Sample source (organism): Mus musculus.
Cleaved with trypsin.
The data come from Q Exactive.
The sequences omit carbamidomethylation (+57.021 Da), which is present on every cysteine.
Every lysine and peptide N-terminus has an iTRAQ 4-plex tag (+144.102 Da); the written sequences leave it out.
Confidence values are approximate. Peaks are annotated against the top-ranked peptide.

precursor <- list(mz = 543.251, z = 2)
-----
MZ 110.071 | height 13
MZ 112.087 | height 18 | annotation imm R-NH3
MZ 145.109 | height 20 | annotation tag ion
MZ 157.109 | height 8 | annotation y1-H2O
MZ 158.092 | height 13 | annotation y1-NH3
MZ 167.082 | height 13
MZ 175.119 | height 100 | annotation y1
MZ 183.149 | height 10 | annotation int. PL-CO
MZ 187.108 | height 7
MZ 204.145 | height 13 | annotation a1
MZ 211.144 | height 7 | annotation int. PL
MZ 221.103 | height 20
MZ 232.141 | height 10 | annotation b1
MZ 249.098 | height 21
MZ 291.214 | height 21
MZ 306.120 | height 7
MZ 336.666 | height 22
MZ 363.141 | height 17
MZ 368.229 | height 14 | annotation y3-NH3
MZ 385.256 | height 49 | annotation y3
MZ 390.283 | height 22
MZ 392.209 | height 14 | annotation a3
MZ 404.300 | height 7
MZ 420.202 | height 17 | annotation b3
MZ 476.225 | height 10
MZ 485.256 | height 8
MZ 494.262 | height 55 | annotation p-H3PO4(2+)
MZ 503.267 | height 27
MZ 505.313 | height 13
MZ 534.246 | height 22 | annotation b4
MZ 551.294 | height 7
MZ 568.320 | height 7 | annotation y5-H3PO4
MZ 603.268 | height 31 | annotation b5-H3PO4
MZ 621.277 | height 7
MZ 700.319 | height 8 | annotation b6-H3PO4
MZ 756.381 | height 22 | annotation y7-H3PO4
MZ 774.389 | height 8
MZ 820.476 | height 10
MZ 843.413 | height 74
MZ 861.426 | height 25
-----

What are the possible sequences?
{"SGMNS[Phospho]PLR": "almost certain"}

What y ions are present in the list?
y1 and y3.